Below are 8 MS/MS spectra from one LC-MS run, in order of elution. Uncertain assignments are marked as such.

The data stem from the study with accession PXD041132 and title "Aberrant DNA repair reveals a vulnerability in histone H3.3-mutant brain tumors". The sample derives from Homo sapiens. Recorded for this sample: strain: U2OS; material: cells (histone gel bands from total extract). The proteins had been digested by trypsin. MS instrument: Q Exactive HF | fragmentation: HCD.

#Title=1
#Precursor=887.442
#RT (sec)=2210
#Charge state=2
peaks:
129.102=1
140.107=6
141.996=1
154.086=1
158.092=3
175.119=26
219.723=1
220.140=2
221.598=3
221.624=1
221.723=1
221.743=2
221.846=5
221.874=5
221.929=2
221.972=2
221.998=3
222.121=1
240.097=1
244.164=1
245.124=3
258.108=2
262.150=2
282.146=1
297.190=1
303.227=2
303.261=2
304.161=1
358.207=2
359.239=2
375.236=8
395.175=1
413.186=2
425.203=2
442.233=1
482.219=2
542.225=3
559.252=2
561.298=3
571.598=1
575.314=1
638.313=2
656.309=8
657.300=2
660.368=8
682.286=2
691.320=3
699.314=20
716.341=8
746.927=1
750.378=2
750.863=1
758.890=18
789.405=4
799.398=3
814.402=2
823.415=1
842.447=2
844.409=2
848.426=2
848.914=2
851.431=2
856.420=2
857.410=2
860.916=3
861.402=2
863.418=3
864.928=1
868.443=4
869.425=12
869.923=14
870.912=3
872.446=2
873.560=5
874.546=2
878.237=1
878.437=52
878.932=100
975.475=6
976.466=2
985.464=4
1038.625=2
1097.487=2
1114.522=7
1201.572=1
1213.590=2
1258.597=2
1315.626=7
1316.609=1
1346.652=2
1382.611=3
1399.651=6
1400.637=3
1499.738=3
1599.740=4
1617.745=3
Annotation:
| m/z | ion |
|---|---|
| 175.119 | y1+ +R |
| 262.150 | y2+ +S |
| 375.236 | y3+ +L |
| 561.298 | y5+ +GE |
| 660.368 | y6+ +V |
| 789.405 | y7+ +E |
| 975.475 | y9+ +GE |
| 638.313 | y12++ +GSR |
| 758.890 | y14++ +K[+56.0262]G |
| 823.415 | y15++ +E |
| 258.108 | b2+ +QE |
| 442.233 | b3+ +K[+56.0262] |
| 799.398 | b7+ |
| 856.420 | b8+ +G |
| 985.464 | b9+ +E |
| 1114.522 | b10+ +E |
| 1213.590 | b11+ +V |
| 1399.651 | b13+ +GE |
| 1599.740 | b15+ +LS |
| 158.092 | y1-NH3+ |
| 245.124 | y2-NH3+ |
| 358.207 | y3-NH3+ |
| 1201.572 | y11-NH3+ |
| 1258.597 | y12-NH3+ |
| 1315.626 | y13-NH3+ |
| 1499.738 | y14-NH3+ |
| 750.378 | y14-NH3++ |
| 814.402 | y15-H2O++ |
| 240.097 | b2-H2O+ |
| 425.203 | b3-NH3+ |
| 482.219 | b4-NH3+ |
| 1097.487 | b10-NH3+ |
| 1382.611 | b13-NH3+ |
| 691.320 | b13-H2O++ |
| 878.437 | parent-H2O++ |
| 878.932 | parent-NH3++ |
Interpretation: QEK[+56.0262]GGSRGEEVGELSR 0.90

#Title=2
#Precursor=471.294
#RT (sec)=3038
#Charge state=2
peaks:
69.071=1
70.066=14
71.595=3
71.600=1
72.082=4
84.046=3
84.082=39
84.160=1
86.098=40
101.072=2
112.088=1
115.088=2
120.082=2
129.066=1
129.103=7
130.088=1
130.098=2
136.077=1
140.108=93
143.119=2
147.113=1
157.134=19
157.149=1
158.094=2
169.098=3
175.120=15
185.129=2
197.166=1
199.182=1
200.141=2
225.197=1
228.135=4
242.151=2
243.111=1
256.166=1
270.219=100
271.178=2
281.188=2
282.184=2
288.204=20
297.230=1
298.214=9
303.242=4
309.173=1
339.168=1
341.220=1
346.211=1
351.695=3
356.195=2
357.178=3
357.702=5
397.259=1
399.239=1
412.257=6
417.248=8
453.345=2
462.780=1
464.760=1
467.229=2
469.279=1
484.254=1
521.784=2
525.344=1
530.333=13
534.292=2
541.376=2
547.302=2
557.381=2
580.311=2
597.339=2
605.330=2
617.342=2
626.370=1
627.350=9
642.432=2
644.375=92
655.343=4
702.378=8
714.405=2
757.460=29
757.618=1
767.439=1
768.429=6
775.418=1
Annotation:
| m/z | ion |
|---|---|
| 175.120 | y1+ +R |
| 288.204 | y2+ +L |
| 417.248 | y3+ +E |
| 530.333 | y4+ +L |
| 644.375 | y5+ +N |
| 757.460 | y6+ +I |
| 298.214 | b2+ +K[+56.0262]I |
| 412.257 | b3+ +N |
| 525.344 | b4+ +L |
| 158.094 | y1-NH3+ |
| 271.178 | y2-NH3+ |
| 399.239 | y3-H2O+ |
| 626.370 | y5-H2O+ |
| 627.350 | y5-NH3+ |
| 281.188 | b2-NH3+ |
| 157.134 | a1+ |
| 270.219 | a2+ |
| 462.780 | parent-NH3++ |
| 200.141 | internal IN-CO |
| 228.135 | internal IN |
| 339.168 | internal NLE-H2O |
| 341.220 | internal INL |
| 357.178 | internal NLE |
| 84.046 | E-H2O immonium |
| 86.098 | L/I immonium |
| 112.088 | R-NH3 immonium |
Interpretation: K[+56.0262]INLELR 0.90

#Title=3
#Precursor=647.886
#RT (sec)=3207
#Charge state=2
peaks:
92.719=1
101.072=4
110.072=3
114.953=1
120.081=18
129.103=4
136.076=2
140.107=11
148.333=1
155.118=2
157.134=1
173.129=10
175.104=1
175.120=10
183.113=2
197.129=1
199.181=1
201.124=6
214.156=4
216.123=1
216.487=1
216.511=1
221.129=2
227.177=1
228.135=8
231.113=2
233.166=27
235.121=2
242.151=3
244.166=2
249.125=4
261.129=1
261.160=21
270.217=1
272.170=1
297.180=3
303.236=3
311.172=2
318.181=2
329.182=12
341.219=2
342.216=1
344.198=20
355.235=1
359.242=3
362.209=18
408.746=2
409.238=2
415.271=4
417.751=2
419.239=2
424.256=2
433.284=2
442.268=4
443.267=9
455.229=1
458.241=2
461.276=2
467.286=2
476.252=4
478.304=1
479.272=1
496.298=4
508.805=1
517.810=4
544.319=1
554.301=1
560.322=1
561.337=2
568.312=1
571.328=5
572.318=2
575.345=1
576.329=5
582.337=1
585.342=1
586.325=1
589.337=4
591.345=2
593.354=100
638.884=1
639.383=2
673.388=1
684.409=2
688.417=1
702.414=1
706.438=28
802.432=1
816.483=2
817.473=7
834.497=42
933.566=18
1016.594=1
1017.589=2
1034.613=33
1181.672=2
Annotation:
| m/z | ion |
|---|---|
| 175.120 | y1+ +R |
| 359.242 | y2+ +K[+56.0262] |
| 496.298 | y3+ +H |
| 593.354 | y4+ +P |
| 706.438 | y5+ +I |
| 834.497 | y6+ +Q |
| 417.751 | y6++ |
| 933.566 | y7+ +V |
| 467.286 | y7++ |
| 1034.613 | y8+ +T |
| 517.810 | y8++ |
| 1181.672 | y9+ +F |
| 591.345 | y9++ |
| 261.160 | b2+ +LF |
| 362.209 | b3+ +T |
| 461.276 | b4+ +V |
| 589.337 | b5+ +Q |
| 702.414 | b6+ +I |
| 342.216 | y2-NH3+ |
| 479.272 | y3-NH3+ |
| 575.345 | y4-H2O+ |
| 576.329 | y4-NH3+ |
| 817.473 | y6-NH3+ |
| 409.238 | y6-NH3++ |
| 1016.594 | y8-H2O+ |
| 1017.589 | y8-NH3+ |
| 508.805 | y8-H2O++ |
| 582.337 | y9-H2O++ |
| 344.198 | b3-H2O+ |
| 443.267 | b4-H2O+ |
| 571.328 | b5-H2O+ |
| 684.409 | b6-H2O+ |
| 233.166 | a2+ |
| 433.284 | a4+ |
| 561.337 | a5+ |
| 638.884 | parent-H2O++ |
| 173.129 | internal TV-CO |
| 183.113 | internal TV-H2O |
| 201.124 | internal TV |
| 214.156 | internal QI-CO |
| 221.129 | internal FT-CO |
| 228.135 | internal VQ |
| 231.113 | internal FT-H2O |
| 235.121 | internal PH |
| 242.151 | internal QI |
| 249.125 | internal FT |
| 311.172 | internal TVQ-H2O |
| 329.182 | internal TVQ |
| 341.219 | internal VQI |
| 419.239 | internal PHK[+56.0262] |
| 442.268 | internal TVQI |
| 476.252 | internal FTVQ |
| 101.072 | Q immonium |
| 110.072 | H immonium |
| 120.081 | F immonium |
| 639.383 | parent-H2O++ isotope |
Interpretation: LFTVQIPHK[+56.0262]R 0.90

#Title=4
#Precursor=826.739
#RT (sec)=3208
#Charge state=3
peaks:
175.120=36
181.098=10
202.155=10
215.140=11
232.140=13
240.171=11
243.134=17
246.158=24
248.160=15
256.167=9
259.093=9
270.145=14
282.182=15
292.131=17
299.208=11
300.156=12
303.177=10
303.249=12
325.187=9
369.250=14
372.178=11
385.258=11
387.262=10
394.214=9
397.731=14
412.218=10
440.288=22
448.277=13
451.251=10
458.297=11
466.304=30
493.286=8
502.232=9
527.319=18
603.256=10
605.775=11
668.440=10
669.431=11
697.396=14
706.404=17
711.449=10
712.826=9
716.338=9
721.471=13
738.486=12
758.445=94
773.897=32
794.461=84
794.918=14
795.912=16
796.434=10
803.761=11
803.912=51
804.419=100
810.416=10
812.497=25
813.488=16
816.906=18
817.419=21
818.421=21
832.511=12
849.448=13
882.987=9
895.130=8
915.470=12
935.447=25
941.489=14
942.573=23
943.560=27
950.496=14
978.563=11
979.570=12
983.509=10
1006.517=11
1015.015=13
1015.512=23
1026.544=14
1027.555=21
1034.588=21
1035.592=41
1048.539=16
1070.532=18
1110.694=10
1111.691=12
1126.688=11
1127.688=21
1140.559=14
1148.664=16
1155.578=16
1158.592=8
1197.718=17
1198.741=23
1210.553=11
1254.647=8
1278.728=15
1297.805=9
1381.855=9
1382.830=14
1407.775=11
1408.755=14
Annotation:
| m/z | ion |
|---|---|
| 175.120 | y1+ +R |
| 385.258 | y3+ +PI |
| 697.396 | y6+ +PTN |
| 794.461 | y7+ +P |
| 397.731 | y7++ |
| 941.489 | y8+ +M[+15.9949] |
| 1070.532 | y9+ +E |
| 1254.647 | y10+ +K[+56.0262] |
| 849.448 | y14++ |
| 950.496 | y16++ +AM |
| 1015.015 | y17++ +E |
| 1015.512 | y17++ isotope |
Interpretation: SAYQEAMDISKK[+56.0262]EM[+15.9949]PPTNPIR 0.35

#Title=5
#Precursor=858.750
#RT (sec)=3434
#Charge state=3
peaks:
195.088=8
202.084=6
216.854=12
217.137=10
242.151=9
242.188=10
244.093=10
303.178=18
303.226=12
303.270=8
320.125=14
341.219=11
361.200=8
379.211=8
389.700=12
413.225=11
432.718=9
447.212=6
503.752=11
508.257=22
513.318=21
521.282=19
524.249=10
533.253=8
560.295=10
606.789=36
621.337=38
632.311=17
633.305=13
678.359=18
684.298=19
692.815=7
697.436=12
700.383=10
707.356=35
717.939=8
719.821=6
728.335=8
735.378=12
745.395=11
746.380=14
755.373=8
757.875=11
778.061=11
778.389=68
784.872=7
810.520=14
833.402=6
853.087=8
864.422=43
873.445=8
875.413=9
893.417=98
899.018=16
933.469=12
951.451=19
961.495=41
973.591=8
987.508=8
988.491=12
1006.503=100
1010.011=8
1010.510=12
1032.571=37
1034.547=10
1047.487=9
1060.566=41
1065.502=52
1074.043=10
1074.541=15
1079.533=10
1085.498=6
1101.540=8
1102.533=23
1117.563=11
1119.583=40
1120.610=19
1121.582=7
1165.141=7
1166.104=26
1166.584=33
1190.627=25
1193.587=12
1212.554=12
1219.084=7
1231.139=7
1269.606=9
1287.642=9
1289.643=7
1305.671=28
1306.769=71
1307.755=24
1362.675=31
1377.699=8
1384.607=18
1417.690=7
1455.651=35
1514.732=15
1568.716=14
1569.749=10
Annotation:
| m/z | ion |
|---|---|
| 521.282 | y4+ |
| 707.356 | y6+ +GE |
| 778.389 | y7+ +A |
| 389.700 | y7++ |
| 893.417 | y8+ +D |
| 447.212 | y8++ |
| 1006.503 | y9+ +L |
| 503.752 | y9++ |
| 1119.583 | y10+ +L |
| 560.295 | y10++ |
| 1190.627 | y11+ +A |
| 1305.671 | y12+ +D |
| 1362.675 | y13+ +G |
| 755.373 | y14++ +F |
| 1219.084 | y23++ |
| 195.088 | b2+ +HG |
| 379.211 | b3+ +K[+56.0262] |
| 508.257 | b4+ +E |
| 621.337 | b5+ +L |
| 678.359 | b6+ +G |
| 735.378 | b7+ +G |
| 864.422 | b8+ +E |
| 432.718 | b8++ |
| 951.451 | b9+ +S |
| 1065.502 | b10+ +N |
| 533.253 | b10++ |
| 1212.554 | b11+ +F |
| 606.789 | b11++ |
| 1269.606 | b12+ +G |
| 1384.607 | b13+ +D |
| 692.815 | b13++ |
| 1455.651 | b14+ +A |
| 728.335 | b14++ |
| 1568.716 | b15+ +L |
| 784.872 | b15++ |
| 632.311 | y5-H2O+ |
| 633.305 | y5-NH3+ |
| 875.413 | y8-H2O+ |
| 988.491 | y9-H2O+ |
| 1287.642 | y12-H2O+ |
| 746.380 | y14-H2O++ |
| 361.200 | b3-H2O+ |
| 1047.487 | b10-H2O+ |
| 524.249 | b10-H2O++ |
| 684.298 | b13-NH3++ |
| 719.821 | b14-NH3++ |
| 853.087 | parent-NH3+++ |
| 202.084 | internal SN |
| 242.151 | internal GK[+56.0262] |
| 244.093 | internal GGE |
| 320.125 | internal FGD |
Interpretation: HGK[+56.0262]ELGGESNFGDALLDAGESMKR 0.90

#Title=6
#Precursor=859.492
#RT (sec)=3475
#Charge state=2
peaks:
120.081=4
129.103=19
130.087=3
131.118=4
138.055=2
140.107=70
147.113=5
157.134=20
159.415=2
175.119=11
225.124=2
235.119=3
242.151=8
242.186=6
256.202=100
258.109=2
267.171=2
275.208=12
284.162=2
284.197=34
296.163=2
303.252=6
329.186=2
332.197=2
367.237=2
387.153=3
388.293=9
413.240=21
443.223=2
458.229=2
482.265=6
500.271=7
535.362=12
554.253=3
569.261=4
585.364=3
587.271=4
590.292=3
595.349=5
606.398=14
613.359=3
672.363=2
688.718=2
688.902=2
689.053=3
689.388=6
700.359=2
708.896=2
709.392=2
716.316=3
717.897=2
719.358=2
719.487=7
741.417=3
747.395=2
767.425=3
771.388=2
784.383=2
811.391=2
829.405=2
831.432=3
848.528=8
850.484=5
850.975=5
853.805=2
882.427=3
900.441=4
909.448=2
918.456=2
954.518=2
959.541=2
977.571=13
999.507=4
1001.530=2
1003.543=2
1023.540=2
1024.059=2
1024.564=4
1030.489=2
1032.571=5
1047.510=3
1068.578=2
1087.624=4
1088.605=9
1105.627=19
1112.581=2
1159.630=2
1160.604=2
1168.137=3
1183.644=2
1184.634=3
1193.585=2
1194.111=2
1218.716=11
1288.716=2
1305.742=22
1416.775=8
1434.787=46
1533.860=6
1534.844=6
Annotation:
| m/z | ion |
|---|---|
| 147.113 | y1+ +K |
| 275.208 | y2+ +K |
| 388.293 | y3+ +L |
| 535.362 | y4+ +F |
| 606.398 | y5+ +A |
| 719.487 | y6+ +I |
| 848.528 | y7+ +E |
| 977.571 | y8+ +E |
| 1105.627 | y9+ +Q |
| 1218.716 | y10+ +L |
| 1305.742 | y11+ +S |
| 1434.787 | y12+ +E |
| 717.897 | y12++ |
| 1533.860 | y13+ +V |
| 767.425 | y13++ |
| 284.197 | b2+ +K[+56.0262]V |
| 413.240 | b3+ +E |
| 500.271 | b4+ +S |
| 613.359 | b5+ +L |
| 741.417 | b6+ +Q |
| 999.507 | b8+ +EE |
| 1112.581 | b9+ +I |
| 129.103 | y1-H2O+ |
| 130.087 | y1-NH3+ |
| 1087.624 | y9-H2O+ |
| 1088.605 | y9-NH3+ |
| 1288.716 | y11-NH3+ |
| 1416.775 | y12-H2O+ |
| 708.896 | y12-H2O++ |
| 709.392 | y12-NH3++ |
| 267.171 | b2-NH3+ |
| 482.265 | b4-H2O+ |
| 595.349 | b5-H2O+ |
| 157.134 | a1+ |
| 256.202 | a2+ |
| 585.364 | a5+ |
| 850.484 | parent-H2O++ |
| 850.975 | parent-NH3++ |
| 242.151 | internal LQ |
| 242.186 | internal LK |
| 258.109 | internal QE |
| 332.197 | internal IAF |
| 387.153 | internal QEE |
| 458.229 | internal ESLQ |
| 120.081 | F immonium |
Interpretation: K[+56.0262]VESLQEEIAFLKK 0.90

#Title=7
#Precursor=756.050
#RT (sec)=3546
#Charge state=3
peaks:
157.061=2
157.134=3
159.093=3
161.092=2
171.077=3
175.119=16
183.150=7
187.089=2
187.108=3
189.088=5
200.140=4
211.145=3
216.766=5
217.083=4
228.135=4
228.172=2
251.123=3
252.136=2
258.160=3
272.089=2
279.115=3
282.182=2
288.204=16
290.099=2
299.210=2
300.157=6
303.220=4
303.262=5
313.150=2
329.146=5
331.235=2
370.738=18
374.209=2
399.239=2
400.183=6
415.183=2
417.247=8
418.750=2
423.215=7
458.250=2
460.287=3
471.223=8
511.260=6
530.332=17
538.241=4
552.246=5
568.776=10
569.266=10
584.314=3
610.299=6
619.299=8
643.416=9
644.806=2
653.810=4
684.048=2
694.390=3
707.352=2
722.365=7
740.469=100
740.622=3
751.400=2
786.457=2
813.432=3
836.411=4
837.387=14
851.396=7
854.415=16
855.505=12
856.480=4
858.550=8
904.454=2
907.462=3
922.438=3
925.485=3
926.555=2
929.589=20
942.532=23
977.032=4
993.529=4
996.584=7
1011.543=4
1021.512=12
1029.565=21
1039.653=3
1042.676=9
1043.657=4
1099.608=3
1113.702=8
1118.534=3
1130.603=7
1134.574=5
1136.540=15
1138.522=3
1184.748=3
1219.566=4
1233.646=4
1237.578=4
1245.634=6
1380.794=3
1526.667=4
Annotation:
| m/z | ion |
|---|---|
| 175.119 | y1+ +R |
| 288.204 | y2+ +L |
| 417.247 | y3+ +E |
| 530.332 | y4+ +L |
| 643.416 | y5+ +L |
| 740.469 | y6+ +P |
| 370.738 | y6++ |
| 855.505 | y7+ +D |
| 942.532 | y8+ +S |
| 1029.565 | y9+ +S |
| 1130.603 | y10+ +T |
| 1245.634 | y11+ +D |
| 423.215 | b3+ +VWH |
| 538.241 | b4+ +D |
| 722.365 | b5+ +K[+56.0262] |
| 837.387 | b6+ +D |
| 1021.512 | b7+ +K[+56.0262] |
| 511.260 | b7++ |
| 1136.540 | b8+ +D |
| 568.776 | b8++ |
| 1237.578 | b9+ +T |
| 619.299 | b9++ |
| 1526.667 | b12+ +SSD |
| 399.239 | y3-H2O+ |
| 1011.543 | y9-H2O+ |
| 1118.534 | b8-H2O+ |
| 1219.566 | b9-H2O+ |
| 610.299 | b9-H2O++ |
| 653.810 | b10-H2O++ |
| 258.160 | a2+ |
| 161.092 | internal TS-CO |
| 171.077 | internal TS-H2O |
| 183.150 | internal PL-CO |
| 189.088 | internal TS |
| 211.145 | internal PL |
| 217.083 | internal DT |
| 272.089 | internal SSD-H2O |
| 290.099 | internal SSD |
| 300.157 | internal DK[+56.0262] |
| 415.183 | internal DK[+56.0262]D |
| 552.246 | internal HDK[+56.0262]D |
| 159.093 | W immonium |
Interpretation: VWHDK[+56.0262]DK[+56.0262]DTSSDPLLELR 0.90

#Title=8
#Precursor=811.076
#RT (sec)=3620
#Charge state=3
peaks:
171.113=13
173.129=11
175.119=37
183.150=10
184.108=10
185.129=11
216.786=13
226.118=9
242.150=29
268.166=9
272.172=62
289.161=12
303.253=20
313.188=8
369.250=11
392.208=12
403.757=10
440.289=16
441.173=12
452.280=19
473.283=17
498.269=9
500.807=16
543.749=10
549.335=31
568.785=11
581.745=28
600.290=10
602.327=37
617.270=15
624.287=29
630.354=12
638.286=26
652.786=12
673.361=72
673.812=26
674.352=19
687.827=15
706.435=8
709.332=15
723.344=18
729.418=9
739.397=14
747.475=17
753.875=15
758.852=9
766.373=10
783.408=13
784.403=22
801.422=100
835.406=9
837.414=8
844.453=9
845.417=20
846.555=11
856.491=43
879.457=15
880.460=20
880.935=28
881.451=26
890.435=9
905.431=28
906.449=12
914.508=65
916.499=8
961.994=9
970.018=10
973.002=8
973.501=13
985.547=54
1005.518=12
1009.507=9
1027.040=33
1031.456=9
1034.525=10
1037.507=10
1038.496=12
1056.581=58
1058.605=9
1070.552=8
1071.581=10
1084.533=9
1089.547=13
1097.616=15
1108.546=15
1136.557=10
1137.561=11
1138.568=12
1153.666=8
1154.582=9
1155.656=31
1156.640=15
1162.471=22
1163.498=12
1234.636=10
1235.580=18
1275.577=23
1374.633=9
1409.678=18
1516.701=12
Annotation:
| m/z | ion |
|---|---|
| 175.119 | y1+ +R |
| 289.161 | y2+ +N |
| 473.283 | y3+ +K[+56.0262] |
| 602.327 | y4+ +E |
| 673.361 | y5+ +A |
| 801.422 | y6+ +Q |
| 914.508 | y7+ +I |
| 985.547 | y8+ +A |
| 1056.581 | y9+ +A |
| 1155.656 | y10+ +V |
| 441.173 | b4+ |
| 1031.456 | b9+ |
| 1162.471 | b10+ +M |
| 581.745 | b10++ |
| 1275.577 | b11+ +I |
| 638.286 | b11++ |
| 1374.633 | b12+ +V |
| 687.827 | b12++ |
| 723.344 | b13++ +A |
| 1516.701 | b14+ +A |
| 758.852 | b14++ |
| 783.408 | y6-H2O+ |
| 784.403 | y6-NH3+ |
| 392.208 | y6-H2O++ |
| 906.449 | b17-NH3++ |
| 242.150 | internal VAA |
| 313.188 | internal AIQ |
Interpretation: STDHPKYSDMIVAAIQAEK[+56.0262]NR via the M+1 peak 0.90